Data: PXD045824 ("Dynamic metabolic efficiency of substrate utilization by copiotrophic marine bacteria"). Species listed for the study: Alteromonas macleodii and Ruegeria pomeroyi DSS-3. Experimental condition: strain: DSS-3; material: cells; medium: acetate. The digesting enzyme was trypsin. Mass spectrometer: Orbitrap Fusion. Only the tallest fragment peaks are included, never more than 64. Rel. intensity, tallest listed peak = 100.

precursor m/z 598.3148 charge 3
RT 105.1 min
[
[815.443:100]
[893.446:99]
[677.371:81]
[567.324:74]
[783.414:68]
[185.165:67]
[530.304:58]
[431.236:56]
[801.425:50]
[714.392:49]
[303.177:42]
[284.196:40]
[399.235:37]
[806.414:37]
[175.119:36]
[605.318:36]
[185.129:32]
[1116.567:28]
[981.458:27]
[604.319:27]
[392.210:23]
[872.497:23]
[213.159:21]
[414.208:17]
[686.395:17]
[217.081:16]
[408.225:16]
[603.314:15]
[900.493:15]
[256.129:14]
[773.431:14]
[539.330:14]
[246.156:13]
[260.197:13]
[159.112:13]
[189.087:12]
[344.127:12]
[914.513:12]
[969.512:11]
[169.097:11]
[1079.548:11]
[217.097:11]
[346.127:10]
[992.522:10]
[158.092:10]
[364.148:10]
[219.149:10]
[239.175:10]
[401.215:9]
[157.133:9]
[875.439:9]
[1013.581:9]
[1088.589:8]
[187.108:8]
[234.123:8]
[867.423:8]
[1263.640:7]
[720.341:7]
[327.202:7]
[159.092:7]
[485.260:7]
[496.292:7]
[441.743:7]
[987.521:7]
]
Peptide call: RIEPAFSVSEFVQGAR
Confidence: confident
Molecular formula: C80H125N23O24 | Mass error: -2.3 ppm | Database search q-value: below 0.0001 | Observed mass: 1791.923 Da | Stretches of unproven order: R1-E3
Peak assignments:
158.092 → y(1)-17
159.112 → int. SV-28
169.097 → int. PA
175.119 → y(1)
187.108 → int. SV
189.087 → int. SE-28
217.081 → int. SE
246.156 → y(2)
303.177 → y(3)
364.148 → int. SEF
392.210 → b(7)-18^2+
399.235 → b(3)
401.215 → b(7)^2+
414.208 → y(4)-17
431.236 → y(4)
441.743 → b(8)-18^2+
485.260 → b(9)-18^2+
496.292 → b(4)
530.304 → y(5)
539.330 → a(5)
567.324 → b(5)
677.371 → y(6)
686.395 → a(6)
714.392 → b(6)
773.431 → a(7)
783.414 → b(7)-18
801.425 → b(7)
806.414 → y(7)
872.497 → a(8)
875.439 → y(8)-18
893.446 → y(8)
900.493 → b(8)
969.512 → b(9)-18
987.521 → b(9)
992.522 → y(9)
1079.548 → y(10)
1116.567 → b(10)
1263.640 → b(11)